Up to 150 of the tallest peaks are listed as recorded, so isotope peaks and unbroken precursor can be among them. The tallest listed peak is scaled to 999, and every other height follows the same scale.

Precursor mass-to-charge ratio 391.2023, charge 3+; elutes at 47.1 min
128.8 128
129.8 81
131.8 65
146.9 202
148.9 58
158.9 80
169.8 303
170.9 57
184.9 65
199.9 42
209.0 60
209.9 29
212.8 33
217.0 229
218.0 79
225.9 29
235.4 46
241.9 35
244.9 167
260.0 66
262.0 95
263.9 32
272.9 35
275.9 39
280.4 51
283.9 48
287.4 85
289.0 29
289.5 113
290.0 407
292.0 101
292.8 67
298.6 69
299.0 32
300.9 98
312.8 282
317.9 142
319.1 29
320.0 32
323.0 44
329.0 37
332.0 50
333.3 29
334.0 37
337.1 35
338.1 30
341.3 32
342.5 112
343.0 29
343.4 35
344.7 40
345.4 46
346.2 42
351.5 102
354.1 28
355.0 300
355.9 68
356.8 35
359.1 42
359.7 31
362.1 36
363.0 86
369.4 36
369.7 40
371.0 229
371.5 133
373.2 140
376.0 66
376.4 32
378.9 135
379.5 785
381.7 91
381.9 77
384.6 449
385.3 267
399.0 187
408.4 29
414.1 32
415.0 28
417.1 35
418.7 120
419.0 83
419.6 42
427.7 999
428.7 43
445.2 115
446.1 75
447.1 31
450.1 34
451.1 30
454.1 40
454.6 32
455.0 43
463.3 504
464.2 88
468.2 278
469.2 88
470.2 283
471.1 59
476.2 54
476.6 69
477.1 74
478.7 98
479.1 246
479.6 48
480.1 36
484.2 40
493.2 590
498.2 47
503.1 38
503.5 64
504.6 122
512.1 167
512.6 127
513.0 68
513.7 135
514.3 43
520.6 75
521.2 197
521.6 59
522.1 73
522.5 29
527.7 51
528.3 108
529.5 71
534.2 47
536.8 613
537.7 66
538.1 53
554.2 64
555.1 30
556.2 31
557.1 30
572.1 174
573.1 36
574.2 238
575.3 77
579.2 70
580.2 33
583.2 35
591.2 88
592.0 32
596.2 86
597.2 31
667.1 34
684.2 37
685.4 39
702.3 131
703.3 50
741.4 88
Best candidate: WMLGTLAHDK (0.99)
Modifications: none | Elemental formula: C53H82N14O14S | Error: -0.4 ppm
Explained peaks: 146.9 [y1] | 262.0 [y2] | 290.0 [a2] | 292.0 [y5^2+] | 317.9 [b2] | 342.5 [y6^2+ or b6-H2O^2+] | 351.5 [b6^2+] | 371.0 [y7^2+] | 385.3 [parent-H2O^3+] | 399.0 [y3] | 427.7 [y8^2+] | 470.2 [y4] | 471.1 [y4 iso1] | 493.2 [y9^2+] | 583.2 [y5] | 702.3 [b6] | 703.3 [b6 iso1] | 741.4 [y7]

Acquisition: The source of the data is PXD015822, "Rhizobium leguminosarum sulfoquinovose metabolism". Origin (species): Rhizobium cf. leguminosarum. Experimental condition: material: whole cell lysate; treatment: sulfoquinovose. Proteolysis was carried out with trypsin. Mass spectrometer LTQ Orbitrap Elite, fragmentation CID. The fragment scans are low resolution (about ±0.5 m/z).